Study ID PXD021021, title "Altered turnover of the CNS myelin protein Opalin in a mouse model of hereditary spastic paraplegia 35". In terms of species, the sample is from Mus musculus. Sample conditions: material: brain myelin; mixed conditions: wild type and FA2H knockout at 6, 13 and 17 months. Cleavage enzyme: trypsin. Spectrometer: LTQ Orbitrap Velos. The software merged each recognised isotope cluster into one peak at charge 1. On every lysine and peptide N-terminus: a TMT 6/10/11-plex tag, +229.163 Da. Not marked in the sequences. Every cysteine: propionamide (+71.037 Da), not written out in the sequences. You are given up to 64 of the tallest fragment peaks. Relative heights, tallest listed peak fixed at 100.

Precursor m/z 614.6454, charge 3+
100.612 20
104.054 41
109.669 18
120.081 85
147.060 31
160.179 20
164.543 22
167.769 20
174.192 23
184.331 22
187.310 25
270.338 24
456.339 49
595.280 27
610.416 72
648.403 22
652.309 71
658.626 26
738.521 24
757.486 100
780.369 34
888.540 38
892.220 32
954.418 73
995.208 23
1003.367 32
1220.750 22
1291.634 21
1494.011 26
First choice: IIPGFMCQGGDFTR (0.99)
Modifications: only the fixed ones
Chemical formula: C79[13C]4H129N20[15N]O22S2
Calculated monoisotopic mass: 1840.9167 Da
Error: -1.3 ppm
Intensity explained: 50%
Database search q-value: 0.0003
Protein match: Peptidyl-prolyl cis-trans isomerase A (Ppia, P17742)
Position in protein: 56-69
Observed mass: 1840.914 Da
Interpreted peaks:
- 652.309: y6+
- 780.369: y7+
- 954.418: y8+
- 456.339: b2+
- 610.416: b4+
- 757.486: b5+
- 104.054: imm. M
- 120.081: imm. F